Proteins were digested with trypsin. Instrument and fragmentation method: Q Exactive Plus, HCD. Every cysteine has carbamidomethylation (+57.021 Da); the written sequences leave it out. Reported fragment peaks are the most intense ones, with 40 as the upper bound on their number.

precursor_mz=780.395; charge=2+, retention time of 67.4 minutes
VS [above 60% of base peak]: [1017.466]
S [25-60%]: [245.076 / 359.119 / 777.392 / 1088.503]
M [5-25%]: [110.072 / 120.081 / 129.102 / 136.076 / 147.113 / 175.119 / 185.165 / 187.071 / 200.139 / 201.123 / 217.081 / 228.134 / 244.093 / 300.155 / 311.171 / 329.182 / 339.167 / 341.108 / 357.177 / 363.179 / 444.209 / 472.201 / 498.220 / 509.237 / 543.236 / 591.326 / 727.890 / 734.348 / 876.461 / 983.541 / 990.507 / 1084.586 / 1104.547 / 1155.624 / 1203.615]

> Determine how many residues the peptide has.
Number of residues: 15.

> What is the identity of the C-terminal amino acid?
Arginine, written R.

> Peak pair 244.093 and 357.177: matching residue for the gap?
Measured gap 113.084 versus residue mass 113.084: a match to leucine or isoleucine (L/I).

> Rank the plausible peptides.
EGGLVNNVGETALMR (99%)

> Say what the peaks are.
175.119 → y1
187.071 → b2
228.134 → internal-GGL
244.093 → b3
329.182 → a4
339.167 → b4-18
357.177 → b4
591.326 → y5
777.392 → y7
876.461 → y8
990.507 → y9
1104.547 → y10
1203.615 → y11